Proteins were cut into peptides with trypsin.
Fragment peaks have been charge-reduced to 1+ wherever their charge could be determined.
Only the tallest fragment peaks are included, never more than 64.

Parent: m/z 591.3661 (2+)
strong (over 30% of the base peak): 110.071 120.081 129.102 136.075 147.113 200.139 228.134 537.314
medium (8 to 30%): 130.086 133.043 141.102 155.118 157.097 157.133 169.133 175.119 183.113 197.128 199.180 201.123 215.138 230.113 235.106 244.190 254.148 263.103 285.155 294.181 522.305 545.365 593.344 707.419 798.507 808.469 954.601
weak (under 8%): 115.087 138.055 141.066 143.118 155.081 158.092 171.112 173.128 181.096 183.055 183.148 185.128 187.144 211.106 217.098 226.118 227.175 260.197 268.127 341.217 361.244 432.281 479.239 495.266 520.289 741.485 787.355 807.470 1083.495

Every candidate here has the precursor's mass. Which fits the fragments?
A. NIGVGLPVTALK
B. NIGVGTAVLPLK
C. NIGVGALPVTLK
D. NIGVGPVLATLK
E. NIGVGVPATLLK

D, that is, NIGVGPVLATLK. The matched b and y ions number 8 for A, 7 for B, 8 for C, 10 for D and 8 for E.

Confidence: 0.99
Ion assignments: 129.10 (y1-H2O), 130.09 (y1-NH3), 147.11 (y1), 200.14 (a2), 211.11 (b2-NH3), 228.13 (b2), 254.15 (VGP internal), 260.20 (y2), 268.13 (b3-NH3), 285.16 (b3), 361.24 (y3), 432.28 (y4), 520.29 (b6-H2O), 545.37 (y5), 741.49 (y7), 798.51 (y8), 954.60 (y10)